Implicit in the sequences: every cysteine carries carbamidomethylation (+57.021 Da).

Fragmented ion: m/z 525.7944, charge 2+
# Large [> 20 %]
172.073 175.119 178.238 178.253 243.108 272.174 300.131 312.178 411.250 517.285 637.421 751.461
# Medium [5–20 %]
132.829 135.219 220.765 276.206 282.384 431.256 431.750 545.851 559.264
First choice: GNQNILVHR
Est. probability: 99%
Calculated monoisotopic mass: 1049.5730 Da
Error: +1.2 ppm
Cleavages seen: 6 of 8
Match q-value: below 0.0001
Protein match: Basement membrane proteoglycan (unc-52, Q06561)
Observed mass: 1049.574 Da
Fragment matches:
ion	m/z
b2	172.073
y1	175.119
int. NQ	243.108
b3	300.131
y2	312.178
y3	411.250
y7-NH3^2	431.750
p-NH3^2	517.285
y5	637.421
y6	751.461

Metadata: The specimen is from Caenorhabditis elegans. Recorded for this sample: material: whole body; genotype: wild type; treatment: Escherichia coli OP50 (control); time: 12 h post L4 (young adult); medium: peptone-free medium plates. The proteins underwent trypsin digestion. Which instrument and fragmentation? Orbitrap Fusion Lumos and HCD.